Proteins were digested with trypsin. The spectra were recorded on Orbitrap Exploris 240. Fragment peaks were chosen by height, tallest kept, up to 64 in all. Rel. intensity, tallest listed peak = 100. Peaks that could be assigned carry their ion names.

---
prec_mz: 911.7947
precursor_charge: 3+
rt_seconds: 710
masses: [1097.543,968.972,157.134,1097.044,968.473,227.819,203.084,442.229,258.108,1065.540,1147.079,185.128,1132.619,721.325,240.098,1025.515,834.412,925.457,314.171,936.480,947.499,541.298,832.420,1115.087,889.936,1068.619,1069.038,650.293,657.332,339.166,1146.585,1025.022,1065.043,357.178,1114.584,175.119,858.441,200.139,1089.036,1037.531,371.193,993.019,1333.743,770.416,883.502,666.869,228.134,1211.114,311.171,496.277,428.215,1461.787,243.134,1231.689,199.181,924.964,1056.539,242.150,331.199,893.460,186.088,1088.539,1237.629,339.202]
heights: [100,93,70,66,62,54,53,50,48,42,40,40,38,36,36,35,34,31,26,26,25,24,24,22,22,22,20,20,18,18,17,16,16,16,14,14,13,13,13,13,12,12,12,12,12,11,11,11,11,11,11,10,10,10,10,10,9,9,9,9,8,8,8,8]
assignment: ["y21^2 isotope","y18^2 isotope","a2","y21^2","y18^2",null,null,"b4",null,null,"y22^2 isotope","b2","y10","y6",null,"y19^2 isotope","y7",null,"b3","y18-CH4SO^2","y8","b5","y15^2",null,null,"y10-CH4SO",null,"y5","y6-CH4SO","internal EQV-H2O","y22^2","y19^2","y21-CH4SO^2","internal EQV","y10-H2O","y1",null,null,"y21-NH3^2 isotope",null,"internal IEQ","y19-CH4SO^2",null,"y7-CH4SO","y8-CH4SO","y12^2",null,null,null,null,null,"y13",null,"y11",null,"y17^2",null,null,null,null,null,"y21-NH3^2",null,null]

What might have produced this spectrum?
  AIEQVGSISANSDETVGKLIAQAM[Oxidation]ER | secure